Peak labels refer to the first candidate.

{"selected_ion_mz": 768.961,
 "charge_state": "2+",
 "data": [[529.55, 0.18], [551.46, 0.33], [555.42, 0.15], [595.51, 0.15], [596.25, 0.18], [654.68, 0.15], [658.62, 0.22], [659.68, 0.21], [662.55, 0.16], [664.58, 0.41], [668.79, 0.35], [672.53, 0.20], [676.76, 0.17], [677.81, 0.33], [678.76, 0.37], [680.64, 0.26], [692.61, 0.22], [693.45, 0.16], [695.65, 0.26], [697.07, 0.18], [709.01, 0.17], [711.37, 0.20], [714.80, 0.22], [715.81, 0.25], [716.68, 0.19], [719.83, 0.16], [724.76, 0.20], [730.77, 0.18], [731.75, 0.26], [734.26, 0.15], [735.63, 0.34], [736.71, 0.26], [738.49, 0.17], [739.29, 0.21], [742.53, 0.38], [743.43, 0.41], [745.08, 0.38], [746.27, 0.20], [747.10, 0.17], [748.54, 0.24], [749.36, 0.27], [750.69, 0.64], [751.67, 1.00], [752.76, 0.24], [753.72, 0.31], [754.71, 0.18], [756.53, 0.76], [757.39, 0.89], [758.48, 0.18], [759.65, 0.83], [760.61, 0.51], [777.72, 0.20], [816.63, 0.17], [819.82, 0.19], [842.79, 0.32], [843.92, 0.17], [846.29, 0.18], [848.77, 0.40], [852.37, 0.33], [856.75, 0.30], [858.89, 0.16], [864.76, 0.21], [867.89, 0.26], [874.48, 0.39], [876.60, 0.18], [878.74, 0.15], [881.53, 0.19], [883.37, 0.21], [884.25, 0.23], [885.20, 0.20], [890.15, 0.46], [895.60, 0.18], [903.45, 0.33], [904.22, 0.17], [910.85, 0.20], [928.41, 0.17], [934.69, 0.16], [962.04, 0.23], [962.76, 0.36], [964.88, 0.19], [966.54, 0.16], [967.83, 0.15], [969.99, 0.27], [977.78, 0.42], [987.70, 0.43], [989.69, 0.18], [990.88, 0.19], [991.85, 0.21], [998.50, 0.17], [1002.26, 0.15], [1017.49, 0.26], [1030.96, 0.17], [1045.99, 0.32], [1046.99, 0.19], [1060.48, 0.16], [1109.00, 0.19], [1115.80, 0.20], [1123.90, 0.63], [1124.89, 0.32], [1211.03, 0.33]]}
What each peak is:
ion	m/z
y(7)	842.79
y(10) +PAL	1123.90
y(7) isotope	843.92
y(10) isotope	1124.89
Ranked matches: {"VNISPALALELLQR": 0.95}
Modifications: none; Elemental formula: C69H121N19O20; Monoisotopic mass: 1535.9035 Da; Explained intensity: 5%; Bond coverage: 2 of 13; Protein: MHD domain-containing protein (SELMODRAFT_141330, D8QVP5); Residues: 74-87; Protein's organism: Selaginella moellendorffii; Residues the ladder does not order: V1-S4, P5-L7, A8-R14

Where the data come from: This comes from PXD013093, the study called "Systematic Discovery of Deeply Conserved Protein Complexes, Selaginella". Sample source (organism): Selaginella moellendorffii. Digest: trypsin. What were the spectra measured on? Orbitrap Fusion Lumos. Fragment masses are of low resolution, good to about 0.5 m/z.